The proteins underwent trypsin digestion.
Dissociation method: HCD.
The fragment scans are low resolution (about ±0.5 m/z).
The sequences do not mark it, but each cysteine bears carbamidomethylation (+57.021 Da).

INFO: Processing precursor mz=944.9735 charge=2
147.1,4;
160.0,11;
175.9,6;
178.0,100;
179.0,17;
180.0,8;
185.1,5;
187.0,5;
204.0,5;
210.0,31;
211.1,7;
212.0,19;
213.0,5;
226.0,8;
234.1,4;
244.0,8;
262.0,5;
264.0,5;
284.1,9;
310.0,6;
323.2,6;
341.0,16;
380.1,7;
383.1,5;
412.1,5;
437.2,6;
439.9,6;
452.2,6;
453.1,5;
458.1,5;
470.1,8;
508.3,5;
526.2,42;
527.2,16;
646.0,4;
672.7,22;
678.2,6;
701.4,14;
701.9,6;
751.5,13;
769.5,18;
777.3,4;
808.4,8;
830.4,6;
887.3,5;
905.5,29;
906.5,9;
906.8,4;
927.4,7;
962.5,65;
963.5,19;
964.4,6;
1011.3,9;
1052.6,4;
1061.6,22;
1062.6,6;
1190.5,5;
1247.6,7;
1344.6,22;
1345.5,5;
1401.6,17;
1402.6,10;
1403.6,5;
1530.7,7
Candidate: GATEEGPGEVGPGPKPGAGPK
Confidence in the match: very strong, 99%
Chemical formula: C81H129N23O29
Calculated monoisotopic mass: 1887.9327 Da
Intensity explained: 53%
Bond coverage: 14 of 20
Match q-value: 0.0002
Observed mass: 1887.932 Da
Marked peaks: y1 = 147.1, y2 = 244.0, y6 = 526.2, y8 = 751.5, y9 = 808.4, y10 = 905.5, y11 = 962.5, y12 = 1061.6, y13 = 1190.5, y14 = 1247.6, y15 = 1344.6, y15^2 = 672.7, y16 = 1401.6, y16^2 = 701.4, y17 = 1530.7, y18^2 = 830.4, b10 = 927.4, y3-NH3 = 284.1, y5-NH3 = 412.1, y6-H2O = 508.3, b3-H2O = 212.0, b4-H2O = 341.0, b5-H2O = 470.1, y10 13C = 906.5, y11 13C = 963.5, y12 13C = 1062.6, y15 13C = 1345.5, y16 13C = 1402.6